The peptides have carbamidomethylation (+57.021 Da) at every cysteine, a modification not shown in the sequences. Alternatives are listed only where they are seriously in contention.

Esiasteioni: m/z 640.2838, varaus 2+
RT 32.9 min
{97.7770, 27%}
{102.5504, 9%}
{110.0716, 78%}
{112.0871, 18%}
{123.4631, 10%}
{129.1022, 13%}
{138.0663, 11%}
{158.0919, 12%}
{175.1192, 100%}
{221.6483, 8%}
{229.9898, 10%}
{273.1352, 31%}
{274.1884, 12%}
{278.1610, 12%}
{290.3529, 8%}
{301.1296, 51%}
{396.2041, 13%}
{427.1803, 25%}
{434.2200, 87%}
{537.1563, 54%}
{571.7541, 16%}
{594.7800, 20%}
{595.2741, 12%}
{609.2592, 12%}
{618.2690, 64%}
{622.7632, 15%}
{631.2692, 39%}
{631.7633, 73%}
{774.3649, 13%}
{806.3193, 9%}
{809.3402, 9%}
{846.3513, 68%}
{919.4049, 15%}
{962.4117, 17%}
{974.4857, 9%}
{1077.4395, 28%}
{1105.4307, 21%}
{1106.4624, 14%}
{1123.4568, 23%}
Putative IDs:
#1 HYLGHTDCVR, carrying a sodium ion in place of a proton (+21.982 Da) at an undetermined site - 0.90
Measured neutral mass: 1278.553 Da
Fragment matches:
y1: 175.12
y3: 434.22
imm H: 110.07
parent-NH3^2+: 631.76
b7: 846.35
b2: 301.13
parent-H2O^2+: 631.27
a2: 273.14
imm R-NH3: 112.09
y8-NH3: 962.41
y9^2+: 571.75
b3-H2O: 396.20
y1-NH3: 158.09
y2: 274.19
y6: 809.34

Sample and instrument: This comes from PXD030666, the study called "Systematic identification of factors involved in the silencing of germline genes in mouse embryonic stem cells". Sampled organism(s): Mus musculus. Sample details: material: embryonic stem cells; genotype: Usp7 knockout; treatment: anti-USP7 immunoprecipitation; extract: USP7 immunoprecipitate. Digestion: trypsin. Measurements were performed with Q Exactive Plus as the instrument.